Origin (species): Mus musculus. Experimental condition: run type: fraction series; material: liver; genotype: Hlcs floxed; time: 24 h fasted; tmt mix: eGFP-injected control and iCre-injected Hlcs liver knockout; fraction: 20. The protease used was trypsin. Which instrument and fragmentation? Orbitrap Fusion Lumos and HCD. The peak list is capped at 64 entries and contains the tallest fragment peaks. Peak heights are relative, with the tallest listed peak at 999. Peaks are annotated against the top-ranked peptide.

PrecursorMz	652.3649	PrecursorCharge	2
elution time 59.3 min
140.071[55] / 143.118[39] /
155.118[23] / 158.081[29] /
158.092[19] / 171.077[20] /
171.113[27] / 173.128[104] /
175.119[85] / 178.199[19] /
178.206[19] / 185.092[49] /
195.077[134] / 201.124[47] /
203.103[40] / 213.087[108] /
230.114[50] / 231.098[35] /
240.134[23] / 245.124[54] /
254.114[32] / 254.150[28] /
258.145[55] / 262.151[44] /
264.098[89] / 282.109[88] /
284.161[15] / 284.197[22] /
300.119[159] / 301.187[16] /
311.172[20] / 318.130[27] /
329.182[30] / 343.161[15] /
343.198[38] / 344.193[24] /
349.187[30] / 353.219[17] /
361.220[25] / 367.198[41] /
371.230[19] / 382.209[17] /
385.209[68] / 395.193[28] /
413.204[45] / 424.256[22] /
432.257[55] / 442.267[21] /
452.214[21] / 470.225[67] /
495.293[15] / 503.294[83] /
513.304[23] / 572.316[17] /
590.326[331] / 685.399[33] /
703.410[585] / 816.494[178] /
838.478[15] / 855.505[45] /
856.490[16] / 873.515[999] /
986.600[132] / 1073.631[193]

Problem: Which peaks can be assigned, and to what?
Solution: y1 +R = 175.119; y2 +S = 262.151; y3 +V = 361.220; y4 +A = 432.257; y5 +A = 503.294; y6 +S = 590.326; y7 +L = 703.410; y8 +I = 816.494; y9 +G = 873.515; y10 +I = 986.600; y11 +S = 1073.631; b2 +ET = 231.098; b3 +S = 318.130; y1-17 = 158.092; y2-17 = 245.124; y3-17 = 344.193; y6-18 = 572.316; y7-18 = 685.399; y9-18 = 855.505; y9-17 = 856.490; b2-18 = 213.087; b3-18 = 300.119; b4-18 = 413.204; b5-18 = 470.225; a2 = 203.103; int. IG-28 = 143.118; int. IG = 171.113; int. SI-28 = 173.128; int. SI = 201.124; int. SAA = 230.114; int. SIG-18 = 240.134; int. SIG = 258.145; int. IGI = 284.197; int. SAAV = 329.182; int. LSAA = 343.198; int. SIGI = 371.230

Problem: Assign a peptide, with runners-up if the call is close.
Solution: ETSIGILSAAVSR
Chance of being right: 0.99
Close rivals: none found